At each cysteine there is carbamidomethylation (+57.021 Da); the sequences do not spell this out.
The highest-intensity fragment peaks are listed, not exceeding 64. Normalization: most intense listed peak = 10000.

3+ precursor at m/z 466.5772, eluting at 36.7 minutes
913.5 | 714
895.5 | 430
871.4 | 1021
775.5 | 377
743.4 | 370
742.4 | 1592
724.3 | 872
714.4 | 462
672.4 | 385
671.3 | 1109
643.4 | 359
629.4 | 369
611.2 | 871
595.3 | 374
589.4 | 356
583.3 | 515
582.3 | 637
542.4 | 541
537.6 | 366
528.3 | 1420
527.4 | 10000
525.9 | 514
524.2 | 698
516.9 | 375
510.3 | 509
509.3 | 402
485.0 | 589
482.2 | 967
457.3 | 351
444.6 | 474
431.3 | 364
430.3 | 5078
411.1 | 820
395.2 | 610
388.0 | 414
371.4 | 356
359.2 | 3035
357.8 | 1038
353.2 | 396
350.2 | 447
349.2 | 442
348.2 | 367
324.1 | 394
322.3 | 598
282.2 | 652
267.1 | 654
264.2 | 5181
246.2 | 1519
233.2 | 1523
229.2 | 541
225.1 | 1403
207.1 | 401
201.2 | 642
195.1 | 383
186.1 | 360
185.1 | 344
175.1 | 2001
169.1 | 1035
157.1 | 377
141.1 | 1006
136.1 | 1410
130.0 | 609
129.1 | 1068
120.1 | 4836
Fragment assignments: y1 +R = 175.1, y2 +A = 246.2, y3 +L = 359.2, y4 +A = 430.3, y5 +P = 527.4, y5++ = 264.2, y9 = 913.5, y10++ +H = 525.9, b3 +FLS = 348.2, b6 +HGE = 671.3, b7 +A = 742.4, b8 +E = 871.4, y1-H2O = 157.1, y2-NH3 = 229.2, y5-H2O = 509.3, y5-NH3 = 510.3, b5-H2O = 524.2, b7-H2O = 724.3, a2 = 233.2, imm. F = 120.1, y4 iso1 = 431.3, y5 iso1 = 528.3, b6 iso1 = 672.4, b7 iso1 = 743.4
Likeliest peptide: FLSHGEAEPALAR, probability 0.99
Elemental formula: C62H96N18O19
Monoisotopic mass: 1396.7099 Da
Share of listed intensity explained: 65%
Backbone bonds with an ion: 9 of 12
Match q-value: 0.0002

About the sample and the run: Species listed for the study: Rhizobium sp. Leaf68 and Sphingomonas sp. Leaf257. The digesting enzyme was trypsin. How were the spectra acquired? On Orbitrap Fusion, using HCD. Fragment tolerance: 0.5 m/z.